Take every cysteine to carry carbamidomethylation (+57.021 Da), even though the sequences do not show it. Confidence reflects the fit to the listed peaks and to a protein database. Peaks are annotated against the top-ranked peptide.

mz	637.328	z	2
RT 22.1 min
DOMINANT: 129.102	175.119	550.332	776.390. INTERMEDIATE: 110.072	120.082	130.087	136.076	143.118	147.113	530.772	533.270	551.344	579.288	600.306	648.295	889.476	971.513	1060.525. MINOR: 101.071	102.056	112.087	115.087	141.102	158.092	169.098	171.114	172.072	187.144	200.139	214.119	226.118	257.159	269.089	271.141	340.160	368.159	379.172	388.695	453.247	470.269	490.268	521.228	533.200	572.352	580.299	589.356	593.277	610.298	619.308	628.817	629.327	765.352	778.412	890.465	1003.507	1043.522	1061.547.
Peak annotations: imm(R-NH3) at 112.087, y1-NH3+ at 158.092, internal-GN at 172.072, y1+ at 175.119, b3+ at 214.119, b4+ at 271.141, b5-NH3+ at 368.159, y7++ at 388.695, y10++ at 530.772, y5+ at 533.270, y11++ at 580.299, y12-NH3++ at 600.306, p-NH3++ at 628.817, y6+ at 648.295, y7+ at 776.390, y8+ at 889.476, y9+ at 1003.507, y10-NH3+ at 1043.522, y10+ at 1060.525
Rank 1: GGVGNIKDTAADR [99%]
PTMs: none | Molecular formula: C51H88N18O20 | Explained intensity: 42% | Backbone bonds with an ion: 8 of 12 | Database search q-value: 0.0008 | From protein: Probable 26S proteasome regulatory subunit rpn-6.2 (LMXM_02_0370, E9AJK0) | Location: 499-511 | Organism: Leishmania mexicana | Order not fixed by the main ion series: T9-D12

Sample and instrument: Sample: Leishmania mexicana MHOM/GT/2001/U1103. Recorded for this sample: run type: fraction series; time: promastigote stage; material: deflagellated cell bodies; extract: detergent-soluble (1% octylglucoside supernatant); fraction: gel slice 3. Digested with trypsin. Data acquired on Q Exactive.